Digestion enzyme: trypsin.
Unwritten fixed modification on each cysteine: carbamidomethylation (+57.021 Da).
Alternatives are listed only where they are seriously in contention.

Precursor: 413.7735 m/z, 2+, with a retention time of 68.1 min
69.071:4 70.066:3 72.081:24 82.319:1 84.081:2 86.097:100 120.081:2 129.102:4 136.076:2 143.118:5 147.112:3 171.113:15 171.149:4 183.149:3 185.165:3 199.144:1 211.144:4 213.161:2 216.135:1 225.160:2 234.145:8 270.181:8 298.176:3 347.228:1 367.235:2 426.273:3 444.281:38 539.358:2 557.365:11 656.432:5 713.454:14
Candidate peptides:
#1 IGVLPLSK (firm)
Modifications: none | Chemical formula: C39H71N9O10 | Calculated mass: 825.5324 Da | Precursor mass error: +0.1 ppm | Backbone bonds with an ion: 7 of 7 | Precursor neutral mass: 825.532 Da
Peak identities: {"imm L/I": 86.097, "y4": 444.281, "imm V": 72.081, "b2": 171.113, "y7": 713.454, "y5": 557.365, "y2": 234.145, "b3": 270.181, "y6": 656.432, "a2": 143.118, "int(LP)": 211.144, "y1-H2O": 129.102, "int(PLS)": 298.176, "int(LP-CO)": 183.149, "int(VL-CO)": 185.165, "imm P": 70.066, "y1": 147.112, "y4-H2O": 426.273, "y5-H2O": 539.358, "imm K-NH3": 84.081, "int(GVLP)": 367.235, "int(VL)": 213.161, "y2-H2O": 216.135, "y3": 347.228}